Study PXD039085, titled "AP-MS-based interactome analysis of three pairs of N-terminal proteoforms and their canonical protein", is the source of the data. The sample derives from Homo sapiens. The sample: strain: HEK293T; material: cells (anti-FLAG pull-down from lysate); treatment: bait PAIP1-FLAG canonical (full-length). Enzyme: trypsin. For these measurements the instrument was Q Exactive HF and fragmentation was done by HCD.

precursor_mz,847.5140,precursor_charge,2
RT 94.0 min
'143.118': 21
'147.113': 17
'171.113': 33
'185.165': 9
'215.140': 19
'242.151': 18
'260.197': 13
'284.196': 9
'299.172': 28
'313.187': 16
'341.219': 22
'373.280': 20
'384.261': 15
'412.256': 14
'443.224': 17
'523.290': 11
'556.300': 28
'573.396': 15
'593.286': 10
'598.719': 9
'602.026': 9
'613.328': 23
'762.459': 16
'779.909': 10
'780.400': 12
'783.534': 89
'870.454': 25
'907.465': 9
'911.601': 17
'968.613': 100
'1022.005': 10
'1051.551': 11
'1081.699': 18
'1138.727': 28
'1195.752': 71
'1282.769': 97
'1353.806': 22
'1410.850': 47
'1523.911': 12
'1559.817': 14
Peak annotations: 147.113 (y1 +K) | 260.197 (y2 +L) | 373.280 (y3 +L) | 573.396 (y5 +SL) | 783.534 (y7 +PL) | 911.601 (y8 +Q) | 968.613 (y9 +G) | 1081.699 (y10 +I) | 1138.727 (y11 +G) | 1195.752 (y12 +G) | 1282.769 (y13 +S) | 1353.806 (y14 +A) | 1410.850 (y15 +G) | 1523.911 (y16 +L) | 762.459 (y16++) | 171.113 (b2 +AV) | 284.196 (b3 +L) | 341.219 (b4 +G) | 412.256 (b5 +A) | 556.300 (b7 +SG) | 613.328 (b8 +G) | 143.118 (a2) | 384.261 (a5) | 242.151 (internal LGA) | 299.172 (internal IGQ)
Proposed sequence: AVLGASGGIGQPLSLLLK, 0.99
Mods: none; Precursor mass error: -0.2 ppm; Bonds covered: 14 of 17; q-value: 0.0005; Source protein: Malate dehydrogenase, mitochondrial (MDH2, P40926); Protein positions: 28-45; Protein's organism: Homo sapiens; Cleavage: one end was not made by the enzyme; Order taken from the database: A1-V2, P12-L13, S14-L15